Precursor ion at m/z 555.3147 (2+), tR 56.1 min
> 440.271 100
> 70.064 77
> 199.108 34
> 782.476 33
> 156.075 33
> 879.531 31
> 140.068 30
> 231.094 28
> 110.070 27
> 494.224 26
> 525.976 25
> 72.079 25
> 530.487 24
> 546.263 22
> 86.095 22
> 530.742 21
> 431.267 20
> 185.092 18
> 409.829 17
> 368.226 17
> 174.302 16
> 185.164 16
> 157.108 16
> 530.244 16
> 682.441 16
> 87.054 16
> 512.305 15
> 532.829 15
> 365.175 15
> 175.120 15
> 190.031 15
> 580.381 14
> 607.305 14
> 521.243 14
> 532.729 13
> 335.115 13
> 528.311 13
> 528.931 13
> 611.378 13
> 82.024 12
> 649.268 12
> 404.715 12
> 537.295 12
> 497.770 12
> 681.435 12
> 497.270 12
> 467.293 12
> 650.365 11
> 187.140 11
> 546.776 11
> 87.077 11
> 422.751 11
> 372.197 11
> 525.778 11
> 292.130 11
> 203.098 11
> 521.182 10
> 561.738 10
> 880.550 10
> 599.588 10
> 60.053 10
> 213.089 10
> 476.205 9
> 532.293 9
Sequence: ETPTTIVVLH (0.99)
PTMs: none
Calculated monoisotopic mass: 1108.6128 Da
Precursor mass error: +1.8 ppm
Protein: ABC-type dipeptide/oligopeptide/nickel transport system, substrate binding protein (dppA, I3R7C1)
Position in protein: 82-91
Order not fixed by the main ion series: E1-T2, V8-L9
Assigned peaks:
440.271,y8^2+
70.064,imm(P)
199.108,int TP
782.476,y7
156.075,y1
879.531,y8
231.094,b2
110.070,imm(H)
72.079,imm(V)
86.095,imm(L/I)
431.267,y8-18^2+
368.226,y3
530.244,b5
512.305,int PTTIV
580.381,y5
611.378,int PTTIVV
681.435,y6
467.293,y4
213.089,b2-18

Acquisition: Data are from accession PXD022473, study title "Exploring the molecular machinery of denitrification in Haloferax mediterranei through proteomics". The sample originates from Haloferax mediterranei ATCC 33500. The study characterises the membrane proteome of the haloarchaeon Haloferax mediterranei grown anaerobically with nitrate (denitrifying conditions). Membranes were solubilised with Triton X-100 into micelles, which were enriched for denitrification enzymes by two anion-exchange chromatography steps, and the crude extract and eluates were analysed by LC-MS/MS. Conditions of this sample: strain: R-4 (ATCC 33500); material: membrane fraction (detergent micelles); genotype: wild type; treatment: anaerobic with 50 mM nitrate (denitrifying); time: 6 days anaerobic incubation; medium: 20% salt water with 0.5% yeast extract; extract: Triton X-100 solubilised membrane proteins; method: reversed-phase peptide LC, positive ESI QTOF, Auto MS/MS. Proteins were cut into peptides with trypsin. Fragmentation technique: CID.